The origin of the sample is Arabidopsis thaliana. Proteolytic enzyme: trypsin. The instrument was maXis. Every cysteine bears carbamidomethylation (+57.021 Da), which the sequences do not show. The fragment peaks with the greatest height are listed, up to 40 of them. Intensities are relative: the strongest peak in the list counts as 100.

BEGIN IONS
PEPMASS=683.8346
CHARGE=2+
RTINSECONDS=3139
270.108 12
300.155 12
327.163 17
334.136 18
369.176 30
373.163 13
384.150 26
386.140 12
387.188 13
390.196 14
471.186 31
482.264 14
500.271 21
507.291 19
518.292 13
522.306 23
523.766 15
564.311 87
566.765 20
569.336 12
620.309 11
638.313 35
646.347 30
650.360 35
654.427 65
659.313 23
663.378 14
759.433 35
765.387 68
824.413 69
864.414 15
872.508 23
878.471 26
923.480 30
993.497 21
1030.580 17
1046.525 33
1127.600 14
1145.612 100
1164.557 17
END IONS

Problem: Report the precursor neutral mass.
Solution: (m/z − 1.00728) × 2 = 1365.655 Da.

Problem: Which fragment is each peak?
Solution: 471.186 b4-H2O | 522.306 y4 | 650.360 y5 | 765.387 y6 | 878.471 y7 | 993.497 y8

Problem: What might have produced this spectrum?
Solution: EPFDIDQAYLR
How sure: 0.99

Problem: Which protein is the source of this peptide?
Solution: DExH-box ATP-dependent RNA helicase DExH14 (BRR2C, Q9FNQ1), residues 85 to 95; it is shared, with other genes numbering 3.

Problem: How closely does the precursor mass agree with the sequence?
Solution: Expected m/z 683.8355; deviation -1.3 ppm.

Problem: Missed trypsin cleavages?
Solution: Missed cleavages: none.